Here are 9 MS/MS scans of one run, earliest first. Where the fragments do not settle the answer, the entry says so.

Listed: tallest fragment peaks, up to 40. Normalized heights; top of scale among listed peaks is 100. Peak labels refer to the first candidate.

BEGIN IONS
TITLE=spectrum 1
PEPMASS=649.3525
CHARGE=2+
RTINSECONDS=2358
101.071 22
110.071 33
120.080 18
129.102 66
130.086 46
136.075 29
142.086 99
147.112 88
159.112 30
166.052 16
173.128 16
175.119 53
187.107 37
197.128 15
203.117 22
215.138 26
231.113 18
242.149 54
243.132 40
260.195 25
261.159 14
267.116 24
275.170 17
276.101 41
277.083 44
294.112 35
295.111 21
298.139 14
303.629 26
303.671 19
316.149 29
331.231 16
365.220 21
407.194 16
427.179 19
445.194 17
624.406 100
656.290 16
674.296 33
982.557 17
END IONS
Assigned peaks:
ion	m/z
y6	624.41
y1	147.11
y1-H2O	129.10
y1-NH3	130.09
b5	674.30
a1	159.11
b2	316.15
y2	260.20
imm(Q)	101.07
int. PPVA	365.22
b3-H2O	427.18
y9	982.56
b3	445.19
b5-H2O	656.29
y3	331.23
b2-H2O	298.14
Shortlist:
* K(+58.01)EETQPPVALK, probability 75%

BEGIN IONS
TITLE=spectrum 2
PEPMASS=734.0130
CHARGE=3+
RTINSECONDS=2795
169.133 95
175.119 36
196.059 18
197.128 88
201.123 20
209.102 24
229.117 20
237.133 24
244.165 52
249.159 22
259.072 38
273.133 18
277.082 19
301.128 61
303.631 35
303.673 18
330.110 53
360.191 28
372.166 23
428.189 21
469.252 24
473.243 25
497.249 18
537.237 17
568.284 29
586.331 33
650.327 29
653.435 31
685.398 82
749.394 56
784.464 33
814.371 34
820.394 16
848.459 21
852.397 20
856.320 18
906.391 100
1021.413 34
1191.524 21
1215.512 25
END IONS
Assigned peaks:
ion	m/z
a2	169.13
b2	197.13
y6-CH4SO	685.40
y6	749.39
y1	175.12
y5-CH4SO	586.33
y7-CH4SO	784.46
y5	650.33
b5	568.28
b3	360.19
y4-CH4SO	473.24
b11	1215.51
a4	469.25
int. YHA	372.17
y7	848.46
y15++	852.40
b4	497.25
y4	537.24
y15-CH4SO++	820.39
Shortlist:
* PVYHALSDC(+57.02)GDHVVIM(+15.99)NTR, probability 99%
Matched intensity: 51%; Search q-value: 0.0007

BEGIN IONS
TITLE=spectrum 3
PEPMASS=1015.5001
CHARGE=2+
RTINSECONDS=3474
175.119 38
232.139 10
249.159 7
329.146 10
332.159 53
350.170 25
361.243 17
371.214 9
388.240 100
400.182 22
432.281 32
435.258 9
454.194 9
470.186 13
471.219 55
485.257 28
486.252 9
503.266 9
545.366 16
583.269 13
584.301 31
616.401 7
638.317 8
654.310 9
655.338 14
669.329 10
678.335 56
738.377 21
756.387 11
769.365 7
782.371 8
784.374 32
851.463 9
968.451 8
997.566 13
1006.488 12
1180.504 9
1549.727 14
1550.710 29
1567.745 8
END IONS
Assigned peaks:
ion	m/z
y3	388.24
y12++	678.34
b3-H2O	332.16
y1	175.12
y14++	784.37
y14-NH3	1550.71
y4-H2O	485.26
b3	350.17
y14-H2O	1549.73
int. PDEQI	583.27
int. PDEQ	470.19
prec-H2O++	1006.49
y12-H2O++	669.33
y4	503.27
int. PDEQIA	654.31
y3-NH3	371.21
y9-NH3	968.45
y14	1567.75
Shortlist:
* VSYIPDEQIAQGPEN(+0.98)GRR, probability 90%
Matched intensity: 58%

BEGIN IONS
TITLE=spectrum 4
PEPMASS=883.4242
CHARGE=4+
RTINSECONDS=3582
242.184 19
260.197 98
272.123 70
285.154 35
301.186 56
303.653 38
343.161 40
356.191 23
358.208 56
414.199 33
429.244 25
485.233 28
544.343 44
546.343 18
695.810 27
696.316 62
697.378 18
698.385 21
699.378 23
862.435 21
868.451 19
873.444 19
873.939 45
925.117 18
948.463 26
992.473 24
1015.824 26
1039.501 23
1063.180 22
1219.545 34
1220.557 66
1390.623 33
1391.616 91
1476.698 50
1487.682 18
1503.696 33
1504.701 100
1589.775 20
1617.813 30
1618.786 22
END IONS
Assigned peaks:
ion	m/z
b3	272.12
y4	358.21
y3	301.19
b4	343.16
int. AAAA	285.15
b5	414.20
b6	485.23
y5	429.24
y30+++	992.47
y10	868.45
y28+++	925.12
Shortlist:
* AEAAAAAMATPARPGEAEDAAER(+0.98)PLQDEPAAAAGPGK, probability 20%
* AEAAAAAMATPARPGEAEDAAERPLQDEPAAAAGPGK with an M+1 precursor, probability 5%
* AEAAAAAMATPARPGEAEDAAERPLQ(+0.98)DEPAAAAGPGK, probability 5%
* AEAAAAAMATPAR(+0.98)PGEAEDAAERPLQDEPAAAAGPGK, probability 5%

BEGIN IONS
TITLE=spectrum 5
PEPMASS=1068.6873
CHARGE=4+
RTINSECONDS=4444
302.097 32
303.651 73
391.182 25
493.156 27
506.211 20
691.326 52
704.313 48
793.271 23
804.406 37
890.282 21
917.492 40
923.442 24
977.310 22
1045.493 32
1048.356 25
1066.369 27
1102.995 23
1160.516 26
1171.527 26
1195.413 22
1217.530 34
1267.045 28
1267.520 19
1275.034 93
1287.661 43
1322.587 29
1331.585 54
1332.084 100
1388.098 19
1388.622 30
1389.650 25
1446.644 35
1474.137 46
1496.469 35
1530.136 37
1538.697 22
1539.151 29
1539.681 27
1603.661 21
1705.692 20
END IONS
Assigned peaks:
ion	m/z
y22++	1332.08
y26-H2O++	1530.14
b15	1496.47
int. ADD	302.10
y17++	1045.49
y23++	1388.62
y26++	1539.15
y21-NH3++	1267.05
b11	1066.37
b4	493.16
y19++	1160.52
y3	391.18
b11-H2O	1048.36
b8	793.27
y18++	1103.00
b10-H2O	977.31
b12	1195.41
y27++	1603.66
b9-H2O	890.28
y4	506.21
Shortlist:
* M(+15.99)ESEGGADDSAEEGDLLDDDDNEDRGDDQLELIK(+58.01)DDEK, probability 30%

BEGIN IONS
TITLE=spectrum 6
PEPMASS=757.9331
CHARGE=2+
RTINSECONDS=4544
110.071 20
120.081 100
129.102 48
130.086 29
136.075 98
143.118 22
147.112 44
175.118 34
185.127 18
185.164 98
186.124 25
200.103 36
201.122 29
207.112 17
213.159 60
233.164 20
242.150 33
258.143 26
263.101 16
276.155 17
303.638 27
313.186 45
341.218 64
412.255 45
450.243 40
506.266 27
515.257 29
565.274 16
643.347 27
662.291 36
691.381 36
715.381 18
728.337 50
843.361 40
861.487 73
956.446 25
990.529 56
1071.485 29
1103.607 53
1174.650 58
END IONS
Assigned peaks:
ion	m/z
a2	185.16
y7	861.49
b3	341.22
b2	213.16
y10	1174.65
y8	990.53
y9	1103.61
y1-H2O	129.10
int. LQA	313.19
b4	412.26
y1	147.11
int. QA	200.10
y5	691.38
int. LQ	242.15
y1-NH3	130.09
y4	506.27
y11-NH3++	643.35
y2-H2O	258.14
int. AL	185.13
y2	276.16
Shortlist:
* VLQALEGLK(+57.02)MVEK, probability 75%

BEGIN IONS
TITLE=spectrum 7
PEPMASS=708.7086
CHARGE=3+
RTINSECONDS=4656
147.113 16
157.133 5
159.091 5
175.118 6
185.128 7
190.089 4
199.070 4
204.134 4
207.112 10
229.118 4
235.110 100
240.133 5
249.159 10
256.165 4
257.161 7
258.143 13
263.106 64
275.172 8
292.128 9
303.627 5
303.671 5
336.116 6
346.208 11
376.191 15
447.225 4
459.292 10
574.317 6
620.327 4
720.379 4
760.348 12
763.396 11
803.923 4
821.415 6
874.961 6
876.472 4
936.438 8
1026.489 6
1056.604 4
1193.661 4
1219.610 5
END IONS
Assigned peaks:
ion	m/z
a2	235.11
b2	263.11
y1	147.11
b3	376.19
y2-NH3	258.14
y3	346.21
y4	459.29
y2	275.17
y2-H2O	257.16
int. LA	185.13
y17++	874.96
y5	574.32
int. LA-CO	157.13
b4	447.23
int. VE	229.12
y9	1056.60
y15++	803.92
int. LAA	256.17
y10	1193.66
Shortlist:
* M(+31.99)VLAAAGGVEHQQLLDLAQK, probability 90%
Matched intensity: 69%; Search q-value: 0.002

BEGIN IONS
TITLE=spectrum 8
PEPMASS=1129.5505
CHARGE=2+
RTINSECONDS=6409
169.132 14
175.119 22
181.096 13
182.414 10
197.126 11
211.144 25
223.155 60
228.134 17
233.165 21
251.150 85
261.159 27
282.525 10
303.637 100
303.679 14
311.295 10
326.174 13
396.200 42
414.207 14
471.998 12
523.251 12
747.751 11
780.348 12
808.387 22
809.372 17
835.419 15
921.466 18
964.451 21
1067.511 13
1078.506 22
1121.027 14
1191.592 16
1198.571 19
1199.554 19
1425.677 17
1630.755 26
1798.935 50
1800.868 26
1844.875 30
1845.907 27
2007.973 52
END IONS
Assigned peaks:
ion	m/z
b2	251.15
a2	223.16
y18	2007.97
b3-H2O	396.20
y17	1844.88
y15	1630.76
y9	1078.51
y1	175.12
y8	964.45
int. IN	228.13
y10	1191.59
prec-NH3++	1121.03
b3	414.21
b10	1067.51
y6	780.35
Shortlist:
* HLYTLD(-18.01)GGDIINALC(+57.02)FSPNR, probability 20%
* HLYTLDGGD(-18.01)IINALC(+57.02)FSPNR, probability 15%
Too few site-determining ions to place the modification firmly.

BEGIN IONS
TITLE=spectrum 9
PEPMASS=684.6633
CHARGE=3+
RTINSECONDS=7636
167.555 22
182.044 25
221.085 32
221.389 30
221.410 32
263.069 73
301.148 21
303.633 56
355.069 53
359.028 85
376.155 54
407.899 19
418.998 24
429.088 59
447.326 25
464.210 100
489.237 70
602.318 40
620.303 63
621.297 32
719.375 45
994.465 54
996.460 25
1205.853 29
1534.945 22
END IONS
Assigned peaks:
ion	m/z
y4	464.21
b2	263.07
b4	489.24
y6	620.30
b3	376.16
y10	994.47
y7	719.38
b5	602.32
y3	301.15
Shortlist:
* DM(+15.99)IILPEMVGSMVGVYN(-17.03)GK, probability 70%

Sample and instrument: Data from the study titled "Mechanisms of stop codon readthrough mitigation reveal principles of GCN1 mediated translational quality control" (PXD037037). Species in the dataset: Caenorhabditis elegans and Homo sapiens. Digested with trypsin. Instrument used: Q Exactive HF. Fragmentation used: HCD.